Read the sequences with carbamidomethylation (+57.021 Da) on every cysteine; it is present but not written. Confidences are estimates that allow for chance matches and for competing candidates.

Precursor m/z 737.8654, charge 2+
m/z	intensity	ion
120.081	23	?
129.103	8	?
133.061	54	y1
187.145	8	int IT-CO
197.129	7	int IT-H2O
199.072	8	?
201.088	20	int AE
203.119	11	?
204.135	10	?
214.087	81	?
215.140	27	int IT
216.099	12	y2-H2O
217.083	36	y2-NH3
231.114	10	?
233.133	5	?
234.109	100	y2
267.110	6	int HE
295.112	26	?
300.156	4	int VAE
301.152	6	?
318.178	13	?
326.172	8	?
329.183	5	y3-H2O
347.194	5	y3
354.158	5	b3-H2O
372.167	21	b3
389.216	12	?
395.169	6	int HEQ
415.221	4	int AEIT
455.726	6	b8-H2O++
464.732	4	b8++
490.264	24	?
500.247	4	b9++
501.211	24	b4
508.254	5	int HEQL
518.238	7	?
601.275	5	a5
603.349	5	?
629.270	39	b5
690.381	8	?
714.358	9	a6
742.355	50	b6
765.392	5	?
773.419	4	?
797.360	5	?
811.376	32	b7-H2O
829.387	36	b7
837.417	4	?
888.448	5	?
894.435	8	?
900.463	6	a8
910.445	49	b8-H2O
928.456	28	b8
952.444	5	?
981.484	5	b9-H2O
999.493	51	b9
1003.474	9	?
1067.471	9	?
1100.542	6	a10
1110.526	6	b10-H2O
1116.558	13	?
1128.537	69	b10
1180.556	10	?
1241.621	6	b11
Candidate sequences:
  AYHEQLSVAEITN (99%)
Modified residues: none
Calculated monoisotopic mass: 1473.7100 Da
Bonds covered: 10 of 12
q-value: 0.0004
Termini: one end was not made by the enzyme
Stretches of unproven order: A1-H3

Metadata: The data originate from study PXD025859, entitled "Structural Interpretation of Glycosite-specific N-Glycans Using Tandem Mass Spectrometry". Recorded for this sample: organism: Mus musculus; material: brain; treatment: hexosaminidase. The digestion used trypsin. Instrument: Orbitrap Fusion Lumos; fragmentation: HCD.